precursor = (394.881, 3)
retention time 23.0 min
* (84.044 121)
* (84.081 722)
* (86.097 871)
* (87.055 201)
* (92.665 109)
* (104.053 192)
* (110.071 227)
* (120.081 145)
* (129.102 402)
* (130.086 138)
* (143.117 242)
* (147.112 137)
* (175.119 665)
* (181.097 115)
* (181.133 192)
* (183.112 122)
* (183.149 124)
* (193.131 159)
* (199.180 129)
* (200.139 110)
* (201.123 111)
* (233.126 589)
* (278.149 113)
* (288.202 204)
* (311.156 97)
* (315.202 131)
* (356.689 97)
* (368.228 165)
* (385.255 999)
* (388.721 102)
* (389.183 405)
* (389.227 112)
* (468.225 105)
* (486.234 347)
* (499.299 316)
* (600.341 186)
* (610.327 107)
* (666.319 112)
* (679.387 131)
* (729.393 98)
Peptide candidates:
1. KEMPPTNPIR (high, 99%)
Modified residues: none; Formula: C51H87N15O15S; Calculated monoisotopic mass: 1181.6227 Da; Explained intensity: 62%; Taxon: Homo sapiens; Neutral mass: 1181.621 Da; Residues whose order the peaks leave open: K1-M3
Fragment annotation:
* (84.044 121) <imm(E-H2O)>
* (84.081 722) <imm(K-NH3)>
* (86.097 871) <imm(L/I)>
* (87.055 201) <imm(N)>
* (92.665 109) <unknown>
* (104.053 192) <imm(M)>
* (110.071 227) <unknown>
* (120.081 145) <unknown>
* (129.102 402) <unknown>
* (130.086 138) <unknown>
* (143.117 242) <unknown>
* (147.112 137) <unknown>
* (175.119 665) <y1>
* (181.097 115) <unknown>
* (181.133 192) <unknown>
* (183.112 122) <unknown>
* (183.149 124) <unknown>
* (193.131 159) <y3++>
* (199.180 129) <unknown>
* (200.139 110) <unknown>
* (201.123 111) <unknown>
* (233.126 589) <unknown>
* (278.149 113) <unknown>
* (288.202 204) <y2>
* (311.156 97) <unknown>
* (315.202 131) <unknown>
* (356.689 97) <unknown>
* (368.228 165) <y3-NH3>
* (385.255 999) <y3>
* (388.721 102) <y7-H2O++>
* (389.183 405) <b3>
* (389.227 112) <unknown>
* (468.225 105) <b4-H2O>
* (486.234 347) <b4>
* (499.299 316) <y4>
* (600.341 186) <y5>
* (610.327 107) <unknown>
* (666.319 112) <b6-H2O>
* (679.387 131) <y6-H2O>
* (729.393 98) <unknown>

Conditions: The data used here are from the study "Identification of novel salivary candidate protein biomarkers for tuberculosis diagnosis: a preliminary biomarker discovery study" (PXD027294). Sample from Homo sapiens. Experimental condition: material: saliva. The peptides result from digestion with trypsin. Mass spectrometer Q Exactive, fragmentation HCD.